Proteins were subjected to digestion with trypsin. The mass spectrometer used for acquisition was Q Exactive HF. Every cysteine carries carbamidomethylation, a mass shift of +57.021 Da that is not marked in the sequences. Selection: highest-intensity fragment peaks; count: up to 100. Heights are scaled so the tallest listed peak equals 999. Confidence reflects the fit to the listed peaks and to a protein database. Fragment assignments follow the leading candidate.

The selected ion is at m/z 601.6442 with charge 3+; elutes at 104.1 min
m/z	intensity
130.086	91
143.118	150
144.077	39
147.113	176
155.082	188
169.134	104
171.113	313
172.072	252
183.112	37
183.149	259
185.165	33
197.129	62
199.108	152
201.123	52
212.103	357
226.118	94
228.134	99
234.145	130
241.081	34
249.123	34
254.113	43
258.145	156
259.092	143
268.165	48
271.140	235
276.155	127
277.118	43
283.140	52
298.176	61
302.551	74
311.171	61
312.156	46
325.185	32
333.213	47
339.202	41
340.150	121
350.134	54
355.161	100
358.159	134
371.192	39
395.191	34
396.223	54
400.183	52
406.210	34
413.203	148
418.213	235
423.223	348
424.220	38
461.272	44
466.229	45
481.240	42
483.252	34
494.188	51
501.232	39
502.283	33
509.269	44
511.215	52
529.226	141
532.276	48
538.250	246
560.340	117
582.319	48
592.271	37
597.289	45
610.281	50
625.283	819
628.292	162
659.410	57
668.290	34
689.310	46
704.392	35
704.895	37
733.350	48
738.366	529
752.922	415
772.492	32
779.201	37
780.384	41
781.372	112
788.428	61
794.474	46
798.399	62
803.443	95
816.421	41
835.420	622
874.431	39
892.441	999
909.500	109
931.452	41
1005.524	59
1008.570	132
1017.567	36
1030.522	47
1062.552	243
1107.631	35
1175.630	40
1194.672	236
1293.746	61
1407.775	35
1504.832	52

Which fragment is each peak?
y1-NH3 130.09
int(LG-CO) 143.12
a2 144.08
y1 147.11
int(GP) 155.08
int(LG) 171.11
b2 172.07
int(LS-H2O) 183.11
int(LS) 201.12
int(GLG) 228.13
int(EE-H2O) 241.08
int(FE-CO) 249.12
b3-NH3 254.11
y2-H2O 258.15
int(EE) 259.09
int(LGP) 268.17
b3 271.14
y2 276.16
int(FE) 277.12
int(PLS) 298.18
int(GLGP) 325.19
int(VEE-H2O) 340.15
int(SDF) 350.13
int(VEE) 358.16
b4 400.18
int(PLSD) 413.20
y7(2+) 418.21
y3 423.22
a5 501.23
b5-H2O 511.22
b5 529.23
y4 538.25
b6-H2O 610.28
y5 625.28
b6 628.29
int(PLSDFE) 689.31
y6 738.37
b8-H2O 780.38
b8-NH3 781.37
b8 798.40
y7 835.42
y8-H2O 874.43
y8 892.44
y9 1005.52
y10 1062.55
y11 1175.63

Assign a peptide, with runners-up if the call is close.
  NGVEEVLGLGPLSDFEK (firm)

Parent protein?
Malate dehydrogenase (KK1_014685, A0A151SWU6), residues 301 to 317.

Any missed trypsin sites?
None were missed.

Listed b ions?
b2, b3, b4, b5, b6 and b8.